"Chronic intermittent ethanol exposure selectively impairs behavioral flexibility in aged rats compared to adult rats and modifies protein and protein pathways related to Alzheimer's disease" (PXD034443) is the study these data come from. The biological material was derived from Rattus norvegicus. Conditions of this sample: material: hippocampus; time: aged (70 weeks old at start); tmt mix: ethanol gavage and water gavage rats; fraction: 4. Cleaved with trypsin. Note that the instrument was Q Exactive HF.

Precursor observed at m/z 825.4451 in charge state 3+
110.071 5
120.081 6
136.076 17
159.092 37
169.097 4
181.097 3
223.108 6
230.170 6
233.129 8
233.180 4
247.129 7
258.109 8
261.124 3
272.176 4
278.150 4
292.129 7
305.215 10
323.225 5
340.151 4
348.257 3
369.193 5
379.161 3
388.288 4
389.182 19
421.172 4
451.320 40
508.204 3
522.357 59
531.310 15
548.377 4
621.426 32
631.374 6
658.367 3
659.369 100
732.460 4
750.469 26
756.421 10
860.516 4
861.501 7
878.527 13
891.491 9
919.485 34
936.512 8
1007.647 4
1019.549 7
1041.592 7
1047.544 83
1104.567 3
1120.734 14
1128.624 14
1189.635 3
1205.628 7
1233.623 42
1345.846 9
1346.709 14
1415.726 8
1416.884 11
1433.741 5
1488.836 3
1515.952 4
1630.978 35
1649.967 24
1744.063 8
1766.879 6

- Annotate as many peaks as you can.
  y1 +K(tmtpro) = 451.320, y2 +A = 522.357, y3 +V = 621.426, y4 +E = 750.469, y5 +Q = 878.527, y6 +Y = 1041.592, y7 +S = 1128.624, b2 +(tmtpro)-PE = 531.310, b3 +Q = 659.369, b4 +P = 756.421, b5 +Y = 919.485, b6 +Q = 1047.544, b7 +W = 1233.623, b8 +L = 1346.709, b9 +S = 1433.741, y4-18 = 732.460, y5-18 = 860.516, y5-17 = 861.501, b9-18 = 1415.726, a3 = 631.374, a5 = 891.491, a6 = 1019.549, a7 = 1205.628, int PY-28 = 233.129, int EQ = 258.109, int PY = 261.124, int YQ = 292.129, int SYQ = 379.161, int QPY = 389.182, int YQE = 421.172, int SYQE = 508.204, immonium Y = 136.076, immonium W = 159.092, cleaved tag = 305.215

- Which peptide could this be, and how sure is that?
  (tmtpro)-PEQPYQWLSYQEVAK(tmtpro) (99%)

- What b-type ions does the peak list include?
  b2, b3, b4, b5, b6, b7, b8 and b9.

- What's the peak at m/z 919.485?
  m/z 919.485 is due to b5, that is, the first 5 residues (PEQPY), charge 1+.

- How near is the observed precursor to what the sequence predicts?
  By calculation the m/z is 825.4452, which means an error of -0.2 ppm.